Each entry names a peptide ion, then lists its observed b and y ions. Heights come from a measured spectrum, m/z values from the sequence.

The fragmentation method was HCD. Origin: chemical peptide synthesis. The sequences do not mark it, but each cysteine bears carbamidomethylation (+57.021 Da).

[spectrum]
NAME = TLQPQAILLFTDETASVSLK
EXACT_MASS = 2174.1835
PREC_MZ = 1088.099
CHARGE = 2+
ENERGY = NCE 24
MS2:
	147.113   22 = y1
	215.139   125 = b2
	260.197   24 = y2
	343.198   156 = b3
	347.229   184 = y3
	446.297   45 = y4
	533.329   82 = y5
	568.309   24 = b5
	604.366   57 = y6
	639.346   123 = b6
	705.414   53 = y7
	752.430   162 = b7
	834.457   50 = y8
	865.514   107 = b8
	917.004   1000 = y17²⁺
	949.484   108 = y9
	978.598   79 = b9
	981.033   173 = y18²⁺
	1050.531   246 = y10
	1125.667   31 = b10
	1197.600   476 = y11
	1310.684   407 = y12
	1423.768   434 = y13
	1536.852   158 = y14
	1607.889   101 = y15
	1735.948   16 = y16
	1833.000   331 = y17

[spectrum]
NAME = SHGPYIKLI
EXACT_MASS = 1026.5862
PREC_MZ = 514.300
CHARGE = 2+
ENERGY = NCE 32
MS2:
	132.102   66 = y1
	225.098   1000 = b2
	245.186   289 = y2
	282.120   229 = b3
	373.281   171 = y3
	392.211   26 = b7²⁺
	448.753   193 = b8²⁺
	470.784   49 = y8²⁺
	486.365   33 = y4
	542.236   223 = b5
	649.428   8 = y5
	655.320   595 = b6
	746.481   45 = y6
	783.415   187 = b7
	803.503   128 = y7
	896.499   29 = b8

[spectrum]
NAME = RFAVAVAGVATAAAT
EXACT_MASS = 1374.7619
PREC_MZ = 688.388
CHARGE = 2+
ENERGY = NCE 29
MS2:
	120.066   114 = y1
	191.103   120 = y2
	358.216   76 = b7²⁺
	375.214   26 = b3
	386.727   305 = b8²⁺
	436.261   1000 = b9²⁺
	471.780   553 = b10²⁺
	474.282   62 = b4
	522.303   495 = b11²⁺
	545.319   82 = b5
	557.822   78 = b12²⁺
	593.341   131 = b13²⁺
	628.859   25 = b14²⁺
	644.388   260 = b6
	715.425   243 = b7
	772.446   622 = b8
	871.515   432 = b9
	942.552   319 = b10
	1043.600   127 = b11
	1114.637   235 = b12
	1185.674   263 = b13

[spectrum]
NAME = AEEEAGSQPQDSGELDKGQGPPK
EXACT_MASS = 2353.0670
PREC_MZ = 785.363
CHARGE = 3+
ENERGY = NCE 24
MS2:
	201.087   300 = b2
	330.130   213 = b3
	341.218   11 = y3
	356.211   6 = y7²⁺
	398.240   16 = y4
	459.172   160 = b4
	470.267   6 = y9²⁺
	530.209   159 = b5
	563.299   17 = y11²⁺
	583.320   8 = y6
	587.231   53 = b6
	606.815   40 = y12²⁺
	664.328   34 = y13²⁺
	674.263   39 = b7
	711.415   13 = y7
	728.357   15 = y14²⁺
	776.884   1000 = y15²⁺
	802.321   94 = b8
	826.442   8 = y8
	840.913   131 = y16²⁺
	884.429   206 = y17²⁺
	912.940   809 = y18²⁺
	948.458   512 = y19²⁺
	1012.980   230 = y20²⁺
	1077.501   202 = y21²⁺
	1125.590   8 = y11
	1212.622   13 = y12
	1552.760   10 = y15

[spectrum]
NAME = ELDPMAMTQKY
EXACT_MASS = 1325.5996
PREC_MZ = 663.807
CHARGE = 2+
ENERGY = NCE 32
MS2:
	182.081   166 = y1
	243.134   141 = b2
	310.176   660 = y2
	358.161   85 = b3
	438.235   109 = y3
	485.230   569 = y8²⁺
	539.282   419 = y4
	542.744   48 = y9²⁺
	657.291   55 = b6
	670.323   387 = y5
	741.360   636 = y6
	872.400   301 = y7
	969.453   1000 = y8
	1084.480   259 = y9

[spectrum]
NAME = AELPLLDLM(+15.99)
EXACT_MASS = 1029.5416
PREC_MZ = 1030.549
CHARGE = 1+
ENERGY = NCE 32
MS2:
	166.053   1000 = y1
	201.087   325 = b2
	279.137   351 = y2
	314.171   369 = b3
	394.164   755 = y3
	411.224   429 = b4
	507.248   921 = y4
	524.308   729 = b5
	620.332   84 = y5
	637.392   181 = b6
	717.385   770 = y6
	752.419   78 = b7